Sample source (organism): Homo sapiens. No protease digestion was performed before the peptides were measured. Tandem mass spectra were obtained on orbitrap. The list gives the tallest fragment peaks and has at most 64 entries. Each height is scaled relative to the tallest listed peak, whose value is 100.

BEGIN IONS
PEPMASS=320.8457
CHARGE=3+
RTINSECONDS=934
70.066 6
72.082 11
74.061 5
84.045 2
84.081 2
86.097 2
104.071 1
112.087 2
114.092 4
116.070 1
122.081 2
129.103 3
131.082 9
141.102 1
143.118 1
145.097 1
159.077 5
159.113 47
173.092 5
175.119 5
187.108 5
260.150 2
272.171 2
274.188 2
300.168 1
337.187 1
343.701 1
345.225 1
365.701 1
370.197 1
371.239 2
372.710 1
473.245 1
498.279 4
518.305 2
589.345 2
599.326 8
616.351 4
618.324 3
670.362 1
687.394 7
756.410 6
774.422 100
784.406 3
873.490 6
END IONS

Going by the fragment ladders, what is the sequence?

The precursor appears at m/z 320.8457 with charge 3+; its neutral mass is 959.515 Da.

From a start of water plus a proton (19.018), the y ions read from the C-terminal end:
y1 175.119: +156.101 = R
y2 272.171: +97.052 = P
y? 616.351: +344.180 = a stretch of undetermined residues
y? 687.394: +71.043 = A
y? 774.422: +87.028 = S
y? 873.490: +99.068 = V
From the last y ion to the intact peptide (MH+): 87.03 = S

Putting the steps together: SVSA(344.180 Da)PR. This is not a full sequence.

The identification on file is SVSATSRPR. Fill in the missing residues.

344.180 = TSR (calculated 344.181)
The peptide's calculated mass is 959.515 Da.

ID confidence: 99%
Ions assigned:
ion	m/z
y7	774.422
a2	159.113
imm(V)	72.082
int(SA-CO)	131.082
y5-NH3	599.326
y6	687.394
y8	873.490
y7-H2O	756.410
imm(P)	70.066
int(SA)	159.077
int(AT)	173.092
b2	187.108
imm(T)	74.061
y1	175.119
y5	616.351
y4-NH3	498.279
y2	272.171
imm(R-NH3)	112.087
y6-NH3	670.362
int(AT-CO)	145.097
y5-NH3²⁺	300.168